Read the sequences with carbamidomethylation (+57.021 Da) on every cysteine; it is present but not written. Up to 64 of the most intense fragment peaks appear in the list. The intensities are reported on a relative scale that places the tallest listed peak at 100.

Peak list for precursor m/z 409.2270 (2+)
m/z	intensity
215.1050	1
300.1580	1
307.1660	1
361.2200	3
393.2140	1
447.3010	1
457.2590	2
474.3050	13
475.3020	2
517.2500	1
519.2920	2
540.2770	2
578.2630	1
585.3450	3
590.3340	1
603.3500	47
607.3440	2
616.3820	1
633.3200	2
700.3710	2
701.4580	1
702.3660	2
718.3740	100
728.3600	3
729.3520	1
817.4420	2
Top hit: VDELSVR [0.98]
Modified residues: none
Chemical formula: C34H60N10O13
Theoretical neutral mass: 816.4341 Da
Precursor mass error: +6.5 ppm
Bonds covered: 4 of 6
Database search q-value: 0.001
Peak annotations:
215.1050	1	b(2)
300.1580	1	n/a
307.1660	1	n/a
361.2200	3	y(3)
393.2140	1	n/a
447.3010	1	n/a
457.2590	2	n/a
474.3050	13	y(4)
475.3020	2	n/a
517.2500	1	n/a
519.2920	2	n/a
540.2770	2	n/a
578.2630	1	n/a
585.3450	3	y(5)-H2O
590.3340	1	n/a
603.3500	47	y(5)
607.3440	2	n/a
616.3820	1	n/a
633.3200	2	n/a
700.3710	2	y(6)-H2O
701.4580	1	n/a
702.3660	2	n/a
718.3740	100	y(6)
728.3600	3	n/a
729.3520	1	n/a
817.4420	2	prec

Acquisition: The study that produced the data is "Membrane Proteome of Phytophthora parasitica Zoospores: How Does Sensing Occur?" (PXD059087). Species sampled: Phytophthora nicotianae. Sample conditions: material: zoospore flagella membrane fraction; time: zoospore stage; medium: V8 liquid medium, then 2% water agar for 7 days, zoospores released in water; extract: membrane-enriched (Mem-PER), SDS-PAGE gel band in-gel tryptic digest. Proteins were digested with trypsin. Data were collected on timsTOF Pro.